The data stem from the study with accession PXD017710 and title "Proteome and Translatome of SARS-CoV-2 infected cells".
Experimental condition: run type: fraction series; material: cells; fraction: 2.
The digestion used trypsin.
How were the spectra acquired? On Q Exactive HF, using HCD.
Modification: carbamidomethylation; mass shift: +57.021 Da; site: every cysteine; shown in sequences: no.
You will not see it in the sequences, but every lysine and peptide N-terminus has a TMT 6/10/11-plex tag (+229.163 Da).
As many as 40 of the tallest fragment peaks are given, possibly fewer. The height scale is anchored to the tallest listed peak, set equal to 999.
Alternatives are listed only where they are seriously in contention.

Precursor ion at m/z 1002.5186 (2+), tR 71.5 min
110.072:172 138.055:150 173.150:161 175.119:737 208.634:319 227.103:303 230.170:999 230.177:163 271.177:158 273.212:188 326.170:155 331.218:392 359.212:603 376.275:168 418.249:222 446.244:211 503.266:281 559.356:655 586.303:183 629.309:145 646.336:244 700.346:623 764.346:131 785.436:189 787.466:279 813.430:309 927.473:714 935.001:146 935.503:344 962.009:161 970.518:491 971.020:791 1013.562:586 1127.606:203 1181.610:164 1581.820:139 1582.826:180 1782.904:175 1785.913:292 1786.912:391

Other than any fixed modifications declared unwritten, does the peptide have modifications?
Yes. On the peptide: oxidation on M4.

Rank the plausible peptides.
ESGM(ox)NLNPEVEGTLIR [high]

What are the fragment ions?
{"175.119": "y1+", "230.170": "whole tag", "271.177": "y2-NH3+", "326.170": "internal PEV", "331.218": "a1+", "359.212": "b1+", "418.249": "a2+", "446.244": "b2+", "503.266": "b3+", "559.356": "y5+", "586.303": "b4-CH4SO+", "700.346": "b5-CH4SO+", "764.346": "b5+", "787.466": "y7+", "813.430": "b6-CH4SO+", "927.473": "b7-CH4SO+", "970.518": "precursor-CH4SO++", "971.020": "precursor-CH4SO++ iso1", "1013.562": "y9+", "1127.606": "y10+", "1581.820": "y15-CH4SO+", "1582.826": "y15-CH4SO+ iso1"}

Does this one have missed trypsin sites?
Missed cleavages: none.